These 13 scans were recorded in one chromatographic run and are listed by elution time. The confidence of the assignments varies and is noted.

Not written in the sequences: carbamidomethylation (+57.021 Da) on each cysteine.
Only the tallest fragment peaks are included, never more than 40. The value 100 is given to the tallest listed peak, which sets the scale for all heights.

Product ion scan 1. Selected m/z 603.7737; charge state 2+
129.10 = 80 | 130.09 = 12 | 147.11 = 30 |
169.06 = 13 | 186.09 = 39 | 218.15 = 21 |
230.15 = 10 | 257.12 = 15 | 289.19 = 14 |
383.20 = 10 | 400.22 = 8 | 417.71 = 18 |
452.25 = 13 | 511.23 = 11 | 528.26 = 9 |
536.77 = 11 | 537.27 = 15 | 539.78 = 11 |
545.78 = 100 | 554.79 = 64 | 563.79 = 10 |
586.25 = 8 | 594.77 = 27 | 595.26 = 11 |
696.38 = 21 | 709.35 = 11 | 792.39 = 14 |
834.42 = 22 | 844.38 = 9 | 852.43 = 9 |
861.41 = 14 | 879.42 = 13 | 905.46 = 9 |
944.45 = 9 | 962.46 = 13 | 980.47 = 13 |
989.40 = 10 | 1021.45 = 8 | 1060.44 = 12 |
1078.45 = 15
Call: KTST(ph)QEYAAK (confidence 90%); alternatively KTS(ph)TQEYAAK (confidence 10%)
Modified residues: phosphorylation on T4; Theoretical neutral mass: 1205.5329 Da
Annotated peaks for the leading candidate:
147.11: y1
218.15: y2
289.19: y3
452.25: y4
709.35: y6
1078.45: y9
230.15: b2
989.40: b8
1060.44: b9
129.10: y1-H2O
130.09: y1-NH3
792.39: y7-H3PO4
879.42: y8-H3PO4
980.47: y9-H3PO4
400.22: b4-H3PO4
962.46: b9-H3PO4
554.79: precursor-H3PO4^2
594.77: precursor-H2O^2
595.26: precursor-NH3^2

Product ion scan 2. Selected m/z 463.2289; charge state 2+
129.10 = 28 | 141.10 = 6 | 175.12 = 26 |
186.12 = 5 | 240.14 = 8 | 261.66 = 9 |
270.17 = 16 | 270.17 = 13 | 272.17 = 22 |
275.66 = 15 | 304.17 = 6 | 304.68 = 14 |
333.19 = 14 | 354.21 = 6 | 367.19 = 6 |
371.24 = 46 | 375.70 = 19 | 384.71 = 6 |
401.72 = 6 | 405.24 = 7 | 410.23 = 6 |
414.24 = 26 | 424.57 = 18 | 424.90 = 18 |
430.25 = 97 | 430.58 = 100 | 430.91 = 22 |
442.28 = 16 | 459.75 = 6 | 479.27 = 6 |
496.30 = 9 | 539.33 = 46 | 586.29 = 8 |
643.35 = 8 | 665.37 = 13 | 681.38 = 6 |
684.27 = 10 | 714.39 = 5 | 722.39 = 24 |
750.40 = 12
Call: KLSASS(ph)PR (confidence 40%); alternatively KLS(ph)ASSPR (confidence 35%); alternatively KLSAS(ph)SPR (confidence 15%)
Annotated peaks for the leading candidate:
175.12: y1
272.17: y2
684.27: y6
586.29: y6-H3PO4
414.24: precursor-H3PO4^2

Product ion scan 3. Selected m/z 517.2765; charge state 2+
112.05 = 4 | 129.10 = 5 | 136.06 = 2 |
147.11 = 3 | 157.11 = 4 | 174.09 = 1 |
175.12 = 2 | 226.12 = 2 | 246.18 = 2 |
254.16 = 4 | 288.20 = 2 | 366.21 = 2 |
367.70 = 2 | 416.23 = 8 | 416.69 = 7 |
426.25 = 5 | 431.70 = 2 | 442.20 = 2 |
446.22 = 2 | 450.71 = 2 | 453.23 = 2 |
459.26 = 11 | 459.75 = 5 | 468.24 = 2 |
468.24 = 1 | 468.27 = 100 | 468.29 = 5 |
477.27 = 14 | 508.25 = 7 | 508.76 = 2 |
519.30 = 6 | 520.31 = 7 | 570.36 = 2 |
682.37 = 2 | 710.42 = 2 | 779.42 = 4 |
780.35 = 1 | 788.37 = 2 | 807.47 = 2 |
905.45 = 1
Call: KPAS(ph)PQVVK (confidence 90%)
Modified residues: phosphorylation on S4; Theoretical neutral mass: 1032.5369 Da
Annotated peaks:
147.11: y1
246.18: y2
570.36: y5
905.45: y8
453.23: y8^2
788.37: b7
129.10: y1-H2O
710.42: y7-H3PO4
807.47: y8-H3PO4
366.21: b4-H3PO4
468.29: precursor-H3PO4^2
508.76: precursor-NH3^2

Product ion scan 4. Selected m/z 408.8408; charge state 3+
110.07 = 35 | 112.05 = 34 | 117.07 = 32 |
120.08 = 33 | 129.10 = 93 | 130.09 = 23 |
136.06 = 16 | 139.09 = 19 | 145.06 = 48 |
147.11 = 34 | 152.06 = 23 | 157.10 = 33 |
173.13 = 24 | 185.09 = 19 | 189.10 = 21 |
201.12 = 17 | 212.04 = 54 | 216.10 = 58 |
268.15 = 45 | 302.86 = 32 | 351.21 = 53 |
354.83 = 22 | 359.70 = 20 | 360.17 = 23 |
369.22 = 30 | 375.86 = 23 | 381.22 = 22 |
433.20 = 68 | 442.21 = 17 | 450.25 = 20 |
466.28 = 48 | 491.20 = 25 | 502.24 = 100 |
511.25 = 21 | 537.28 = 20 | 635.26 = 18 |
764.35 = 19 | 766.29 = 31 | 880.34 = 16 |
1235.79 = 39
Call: SGVTNMSS(ph)PHK (confidence 95%)
Modified residues: phosphorylation on S8; Theoretical neutral mass: 1223.5006 Da
Annotated peaks:
147.11: y1
381.22: y3
635.26: y5
766.29: y6
880.34: y7
491.20: y8^2
145.06: b2
129.10: y1-H2O
130.09: y1-NH3
450.25: y4-H3PO4
537.28: y5-H3PO4
442.21: y8-H3PO4^2
117.07: a2
110.07: H immonium

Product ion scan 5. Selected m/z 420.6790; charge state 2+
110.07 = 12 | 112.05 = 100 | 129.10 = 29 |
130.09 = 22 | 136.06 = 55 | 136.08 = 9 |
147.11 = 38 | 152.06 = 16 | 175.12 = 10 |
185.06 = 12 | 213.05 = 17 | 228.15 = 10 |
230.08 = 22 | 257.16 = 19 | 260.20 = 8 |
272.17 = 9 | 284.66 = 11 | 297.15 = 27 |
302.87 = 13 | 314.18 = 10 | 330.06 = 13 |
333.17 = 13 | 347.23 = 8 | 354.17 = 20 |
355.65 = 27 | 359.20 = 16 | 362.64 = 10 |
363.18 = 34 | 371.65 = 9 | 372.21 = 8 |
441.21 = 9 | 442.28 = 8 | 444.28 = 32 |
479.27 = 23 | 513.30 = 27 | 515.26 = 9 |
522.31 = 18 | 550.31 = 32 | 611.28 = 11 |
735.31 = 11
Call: DNS(ph)PSLK (confidence 99%)
Modified residues: phosphorylation on S3; Theoretical neutral mass: 839.3426 Da
Annotated peaks:
147.11: y1
260.20: y2
347.23: y3
444.28: y4
611.28: y5
230.08: b2
129.10: y1-H2O
130.09: y1-NH3
513.30: y5-H3PO4
257.16: y5-H3PO4^2
314.18: y6-H3PO4^2
213.05: b2-NH3

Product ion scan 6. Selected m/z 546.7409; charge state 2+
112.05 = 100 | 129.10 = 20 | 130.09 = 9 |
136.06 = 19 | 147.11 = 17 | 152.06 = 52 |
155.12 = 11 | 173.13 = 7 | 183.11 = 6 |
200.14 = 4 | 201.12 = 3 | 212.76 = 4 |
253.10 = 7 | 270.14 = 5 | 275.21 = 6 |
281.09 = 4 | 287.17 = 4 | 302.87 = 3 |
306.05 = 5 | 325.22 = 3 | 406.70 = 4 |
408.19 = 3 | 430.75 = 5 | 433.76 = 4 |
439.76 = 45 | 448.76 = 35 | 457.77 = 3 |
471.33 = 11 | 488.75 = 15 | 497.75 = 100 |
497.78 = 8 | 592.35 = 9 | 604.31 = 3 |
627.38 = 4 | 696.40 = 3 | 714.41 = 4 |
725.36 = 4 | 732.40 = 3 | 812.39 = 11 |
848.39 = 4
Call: S(ph)LSSS(ph)PVKK (confidence 70%); alternatively S(ph)LSS(ph)SPVKK (confidence 30%)
Annotated peaks for the leading candidate:
147.11: y1
275.21: y2
471.33: y4
725.36: y6
812.39: y7
406.70: y7^2
281.09: b2
129.10: y1-H2O
130.09: y1-NH3
627.38: y6-H3PO4
714.41: y7-H3PO4
183.11: b2-H3PO4
270.14: b3-H3PO4
848.39: b8-H3PO4
253.10: a2
497.75: precursor-H3PO4^2
325.22: PVK internal

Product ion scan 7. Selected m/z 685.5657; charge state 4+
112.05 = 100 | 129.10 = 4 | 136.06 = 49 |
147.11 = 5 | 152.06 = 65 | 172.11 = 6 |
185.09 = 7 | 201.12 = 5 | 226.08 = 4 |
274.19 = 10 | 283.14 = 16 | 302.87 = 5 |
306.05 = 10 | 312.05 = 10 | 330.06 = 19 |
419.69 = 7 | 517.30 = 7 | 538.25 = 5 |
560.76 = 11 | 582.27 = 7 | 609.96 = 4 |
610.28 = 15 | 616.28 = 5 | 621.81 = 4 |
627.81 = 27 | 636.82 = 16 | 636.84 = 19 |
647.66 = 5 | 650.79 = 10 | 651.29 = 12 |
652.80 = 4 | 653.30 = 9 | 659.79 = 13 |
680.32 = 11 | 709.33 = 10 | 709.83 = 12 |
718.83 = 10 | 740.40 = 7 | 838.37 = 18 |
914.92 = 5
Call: GSHVHSGPTSAGSSSVPSPGQPGS(ph)PSVSK (confidence 55%); alternatively anything else (confidence 45%)
Annotated peaks:
147.11: y1
517.30: y5
838.37: y8
419.69: y8^2
560.76: y11^2
652.80: y13^2
538.25: b12^2
129.10: y1-H2O
740.40: y8-H3PO4
616.28: b14-H2O^2
659.79: b15-H2O^2
709.33: b16-H2O^2
709.83: b16-H2O^2 iso1

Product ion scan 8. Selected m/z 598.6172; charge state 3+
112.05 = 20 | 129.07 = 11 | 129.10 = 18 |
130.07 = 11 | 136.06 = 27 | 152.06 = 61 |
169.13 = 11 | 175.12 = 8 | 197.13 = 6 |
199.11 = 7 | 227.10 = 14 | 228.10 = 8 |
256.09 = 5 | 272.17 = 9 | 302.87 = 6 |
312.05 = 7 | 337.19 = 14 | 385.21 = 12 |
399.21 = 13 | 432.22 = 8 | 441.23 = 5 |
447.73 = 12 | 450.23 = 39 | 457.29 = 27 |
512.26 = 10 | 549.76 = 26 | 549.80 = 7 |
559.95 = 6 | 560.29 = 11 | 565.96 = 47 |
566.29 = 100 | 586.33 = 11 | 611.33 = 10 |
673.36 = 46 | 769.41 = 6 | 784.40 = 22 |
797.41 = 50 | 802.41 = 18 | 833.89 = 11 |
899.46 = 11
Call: GAGSRLS(ph)WPESEGKPR (confidence 75%); alternatively GAGS(ph)RLSWPESEGKPR (confidence 20%)
Annotated peaks for the leading candidate:
175.12: y1
272.17: y2
457.29: y4
586.33: y5
673.36: y6
337.19: y6^2
802.41: y7
899.46: y8
450.23: y8^2
129.07: b2
784.40: y7-H2O
441.23: y8-H2O^2
611.33: b7-H3PO4
797.41: b8-H3PO4
399.21: b8-H3PO4^2
447.73: b9-H3PO4^2
512.26: b10-H3PO4^2
565.96: precursor-H3PO4^3
199.11: PE-CO internal
227.10: PE internal

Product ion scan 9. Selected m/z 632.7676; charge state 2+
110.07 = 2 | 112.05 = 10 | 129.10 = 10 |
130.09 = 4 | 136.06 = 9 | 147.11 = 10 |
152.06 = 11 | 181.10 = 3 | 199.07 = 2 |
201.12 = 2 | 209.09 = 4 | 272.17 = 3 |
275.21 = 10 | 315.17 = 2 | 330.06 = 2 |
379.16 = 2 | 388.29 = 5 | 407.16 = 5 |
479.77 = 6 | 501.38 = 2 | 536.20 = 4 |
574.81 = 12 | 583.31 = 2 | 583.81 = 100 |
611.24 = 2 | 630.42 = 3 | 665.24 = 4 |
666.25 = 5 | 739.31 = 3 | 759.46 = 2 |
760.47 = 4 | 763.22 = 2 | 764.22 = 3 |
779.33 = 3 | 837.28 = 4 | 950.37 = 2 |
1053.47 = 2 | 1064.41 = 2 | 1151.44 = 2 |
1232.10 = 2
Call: ISNIT(ph)CDSFK (confidence 50%); alternatively ISNITCDS(ph)FK (confidence 40%)
Annotated peaks for the leading candidate:
147.11: y1
837.28: y6
950.37: y7
1064.41: y8
1151.44: y9
201.12: b2
315.17: b3
129.10: y1-H2O
130.09: y1-NH3
739.31: y6-H3PO4
1053.47: y9-H3PO4

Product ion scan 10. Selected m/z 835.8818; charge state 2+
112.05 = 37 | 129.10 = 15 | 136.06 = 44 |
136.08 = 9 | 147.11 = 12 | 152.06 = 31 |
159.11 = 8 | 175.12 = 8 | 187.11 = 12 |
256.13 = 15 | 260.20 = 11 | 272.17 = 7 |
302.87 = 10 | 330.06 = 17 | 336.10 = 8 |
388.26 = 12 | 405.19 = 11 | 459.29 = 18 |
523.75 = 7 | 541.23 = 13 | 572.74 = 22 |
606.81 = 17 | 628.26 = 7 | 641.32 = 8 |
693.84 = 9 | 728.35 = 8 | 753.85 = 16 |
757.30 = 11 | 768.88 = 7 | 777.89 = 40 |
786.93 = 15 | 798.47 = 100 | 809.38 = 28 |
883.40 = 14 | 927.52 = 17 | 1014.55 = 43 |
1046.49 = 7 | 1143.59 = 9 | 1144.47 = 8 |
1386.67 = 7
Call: VSS(ph)SSESEPELAQLK (confidence 65%); alternatively VSSSS(ph)ESEPELAQLK (confidence 20%); alternatively VSSS(ph)SESEPELAQLK (confidence 10%)
Annotated peaks for the leading candidate:
147.11: y1
260.20: y2
388.26: y3
459.29: y4
798.47: y7
927.52: y8
1014.55: y9
1143.59: y10
187.11: b2
129.10: y1-H2O
606.81: y11-H2O^2
1386.67: y13-H3PO4
693.84: y13-H3PO4^2
256.13: b3-H3PO4
336.10: b3-H2O
159.11: a2

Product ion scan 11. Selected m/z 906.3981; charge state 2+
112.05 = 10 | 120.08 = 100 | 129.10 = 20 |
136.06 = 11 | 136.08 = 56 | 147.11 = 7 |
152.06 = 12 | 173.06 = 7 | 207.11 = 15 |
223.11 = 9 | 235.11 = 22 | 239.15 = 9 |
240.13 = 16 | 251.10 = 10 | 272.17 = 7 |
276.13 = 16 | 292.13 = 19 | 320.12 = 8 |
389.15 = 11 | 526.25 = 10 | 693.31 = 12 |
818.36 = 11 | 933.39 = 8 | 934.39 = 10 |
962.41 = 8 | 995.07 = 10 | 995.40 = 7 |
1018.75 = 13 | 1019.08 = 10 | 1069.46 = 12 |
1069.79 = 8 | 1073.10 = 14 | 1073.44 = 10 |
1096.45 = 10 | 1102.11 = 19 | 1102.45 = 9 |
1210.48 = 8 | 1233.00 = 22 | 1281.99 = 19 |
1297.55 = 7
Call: FQVDISSSEGPEPS(ph)PR (confidence 30%); alternatively FQVDIS(ph)SSEGPEPSPR (confidence 10%); alternatively FQVDISS(ph)SEGPEPSPR (confidence 10%); alternatively FQVDISSS(ph)EGPEPSPR (confidence 10%); alternatively anything else (confidence 40%)
Annotated peaks for the leading candidate:
272.17: y2
276.13: b2
120.08: F immonium

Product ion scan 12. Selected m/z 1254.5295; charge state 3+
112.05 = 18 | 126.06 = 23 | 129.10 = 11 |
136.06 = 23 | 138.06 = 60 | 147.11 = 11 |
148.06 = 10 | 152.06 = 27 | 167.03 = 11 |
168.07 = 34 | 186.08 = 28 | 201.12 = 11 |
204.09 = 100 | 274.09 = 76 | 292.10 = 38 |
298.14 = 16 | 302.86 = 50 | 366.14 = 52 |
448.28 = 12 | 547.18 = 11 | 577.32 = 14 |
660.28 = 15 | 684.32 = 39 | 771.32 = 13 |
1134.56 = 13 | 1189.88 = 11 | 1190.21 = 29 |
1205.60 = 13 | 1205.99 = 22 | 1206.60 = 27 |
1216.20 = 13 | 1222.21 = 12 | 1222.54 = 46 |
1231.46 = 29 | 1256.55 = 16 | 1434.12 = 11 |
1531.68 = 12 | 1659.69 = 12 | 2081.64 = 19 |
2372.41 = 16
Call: SLQDDTEPENGSDISSAENEQT(ph)EADQATAAETLSK (confidence 15%); alternatively SLQDDTEPENGS(ph)DISSAENEQTEADQATAAETLSK (confidence 15%); alternatively SLQDDTEPENGSDIS(ph)SAENEQTEADQATAAETLSK (confidence 15%); alternatively SLQDDTEPENGSDISS(ph)AENEQTEADQATAAETLSK (confidence 10%); alternatively anything else (confidence 45%)
Annotated peaks for the leading candidate:
147.11: y1
448.28: y4
577.32: y5
1134.56: y11
1205.60: y12
1659.69: y31^2
201.12: b2
660.28: b6
129.10: y1-H2O
771.32: b7-H2O

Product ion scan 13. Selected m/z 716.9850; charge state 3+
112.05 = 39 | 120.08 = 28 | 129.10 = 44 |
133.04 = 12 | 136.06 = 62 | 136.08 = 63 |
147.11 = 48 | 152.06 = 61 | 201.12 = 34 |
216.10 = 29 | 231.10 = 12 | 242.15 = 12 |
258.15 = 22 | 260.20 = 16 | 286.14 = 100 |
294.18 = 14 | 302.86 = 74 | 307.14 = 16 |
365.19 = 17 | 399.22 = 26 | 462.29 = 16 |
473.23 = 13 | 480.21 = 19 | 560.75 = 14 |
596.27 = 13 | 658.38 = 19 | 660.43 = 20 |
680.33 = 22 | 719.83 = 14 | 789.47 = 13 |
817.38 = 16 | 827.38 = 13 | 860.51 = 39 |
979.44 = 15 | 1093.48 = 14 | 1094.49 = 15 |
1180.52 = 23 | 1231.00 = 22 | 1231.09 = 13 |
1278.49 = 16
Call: GDIISQSGLSNST(ph)ESLDSMK (confidence 50%); alternatively GDIISQSGLSNS(ph)TESLDSMK (confidence 35%); alternatively anything else (confidence 15%)
Annotated peaks for the leading candidate:
147.11: y1
365.19: y3
480.21: y4
680.33: y6
1278.49: y11
286.14: b3
399.22: b4
129.10: y1-H2O
979.44: y9-H3PO4
1093.48: y10-H3PO4
1180.52: y11-H3PO4
258.15: a3
1094.49: y10-H3PO4 iso1

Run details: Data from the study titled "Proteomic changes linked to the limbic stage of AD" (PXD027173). Sample organism: Homo sapiens. Cleaved with trypsin. MS instrument: Q Exactive HF | fragmentation: HCD.